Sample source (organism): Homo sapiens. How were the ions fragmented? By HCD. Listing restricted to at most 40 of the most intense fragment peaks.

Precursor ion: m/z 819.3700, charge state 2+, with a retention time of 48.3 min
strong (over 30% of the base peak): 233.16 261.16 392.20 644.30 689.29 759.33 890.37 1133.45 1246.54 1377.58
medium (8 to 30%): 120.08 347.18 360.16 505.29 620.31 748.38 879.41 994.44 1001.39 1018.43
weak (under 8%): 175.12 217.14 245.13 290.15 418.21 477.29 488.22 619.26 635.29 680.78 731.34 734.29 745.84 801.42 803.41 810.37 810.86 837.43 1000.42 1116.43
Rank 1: FIMLDQMDPEQDR
Conf.: 99%
Also possible: none
PTMs: none; Elemental formula: C69H108N18O24S2; Calculated monoisotopic mass: 1636.7225 Da; Cleavages seen: 11 of 12; Source protein: DNA replication licensing factor MCM3 (MCM3, P25205); Protein's organism: Homo sapiens; Order not fixed by the main ion series: P9-E10
Fragment matches:
120.08 Imm-F
175.12 y1
217.14 int IM-28
233.16 a2
245.13 int IM
261.16 b2
290.15 y2
360.16 int MLD
392.20 b3
418.21 y3
477.29 a4
488.22 int MLDQ
505.29 b4
620.31 b5
644.30 y5
680.78 y11-17^2
689.29 y11^2
731.34 b6-17
745.84 y12^2
748.38 b6
759.33 y6
810.37 prec-18^2
810.86 prec-17^2
879.41 b7
890.37 y7
994.44 b8
1000.42 y8-18
1001.39 y8-17
1018.43 y8
1116.43 y9-17
1133.45 y9
1246.54 y10
1377.58 y11